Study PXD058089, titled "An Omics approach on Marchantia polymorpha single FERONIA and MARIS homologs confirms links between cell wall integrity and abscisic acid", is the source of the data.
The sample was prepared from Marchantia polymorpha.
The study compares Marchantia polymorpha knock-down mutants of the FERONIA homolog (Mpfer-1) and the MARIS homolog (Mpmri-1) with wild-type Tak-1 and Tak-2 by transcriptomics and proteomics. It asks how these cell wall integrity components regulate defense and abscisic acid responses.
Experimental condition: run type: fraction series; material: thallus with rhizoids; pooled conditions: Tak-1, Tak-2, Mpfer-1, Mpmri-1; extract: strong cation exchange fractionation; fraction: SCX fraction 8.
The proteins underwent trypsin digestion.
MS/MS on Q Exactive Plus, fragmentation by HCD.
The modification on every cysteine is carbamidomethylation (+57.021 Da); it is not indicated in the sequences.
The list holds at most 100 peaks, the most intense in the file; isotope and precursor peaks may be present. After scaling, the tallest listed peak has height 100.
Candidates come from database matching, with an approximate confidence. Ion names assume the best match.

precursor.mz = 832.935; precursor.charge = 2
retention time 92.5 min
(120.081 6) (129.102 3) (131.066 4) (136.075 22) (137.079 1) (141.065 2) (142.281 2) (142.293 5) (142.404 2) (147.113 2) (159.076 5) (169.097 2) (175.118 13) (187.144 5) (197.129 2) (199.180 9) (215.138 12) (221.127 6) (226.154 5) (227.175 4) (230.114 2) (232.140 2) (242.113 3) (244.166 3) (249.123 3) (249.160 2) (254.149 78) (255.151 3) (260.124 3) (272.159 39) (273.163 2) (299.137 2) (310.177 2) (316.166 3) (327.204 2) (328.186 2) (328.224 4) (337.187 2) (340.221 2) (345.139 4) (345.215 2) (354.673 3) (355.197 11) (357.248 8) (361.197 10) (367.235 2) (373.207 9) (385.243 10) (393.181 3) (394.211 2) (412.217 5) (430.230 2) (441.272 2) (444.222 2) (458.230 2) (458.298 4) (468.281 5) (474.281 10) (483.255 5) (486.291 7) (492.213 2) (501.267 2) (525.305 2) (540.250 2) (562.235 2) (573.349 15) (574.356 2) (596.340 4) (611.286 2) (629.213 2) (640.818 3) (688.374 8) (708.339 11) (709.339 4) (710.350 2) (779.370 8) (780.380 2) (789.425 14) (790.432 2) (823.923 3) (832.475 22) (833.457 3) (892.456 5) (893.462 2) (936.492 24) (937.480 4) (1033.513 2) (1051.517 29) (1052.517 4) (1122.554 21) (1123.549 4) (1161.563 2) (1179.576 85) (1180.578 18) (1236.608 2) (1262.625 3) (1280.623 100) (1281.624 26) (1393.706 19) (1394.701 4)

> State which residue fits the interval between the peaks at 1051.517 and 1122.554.
The residue mass of alanine (A) is 71.037, which matches the gap of 71.037.

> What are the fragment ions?
y11	1280.623
y10	1179.576
b3-H2O	254.149
b3	272.159
y8	1051.517
y11 iso1	1281.624
y7	936.492
y9	1122.554
y12	1393.706
y10 iso1	1180.578
y4	573.349
y6	789.425
y1	175.118
TI internal	215.138
y3	474.281
y2	361.197
b4	385.243
II-CO internal	199.180
a4	357.248
y5	688.374
b5	486.291
FT-CO internal	221.127
F immonium	120.081
b2	159.076
TI-CO internal	187.144
b5-H2O	468.281
II internal	227.175
y9 iso1	1123.549
y8 iso1	1052.517
b7-H2O	596.340
y12 iso1	1394.701
TGAD internal	345.139
TII internal	328.224
a5	458.298
b3-H2O iso1	255.151
y11 2+	640.818
a3	244.166
precursor-H2O 2+	823.923
FT internal	249.123
b6-H2O	525.305
DVL internal	328.186
TGA internal	230.114
b3 iso1	273.163
y6 iso1	790.432
b4-H2O	367.235
y8-H2O	1033.513
TI-H2O internal	197.129
y4 iso1	574.356
y10-H2O	1161.563
b2-H2O	141.065

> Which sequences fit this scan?
1. GTIITGADFTDVLWR - 0.99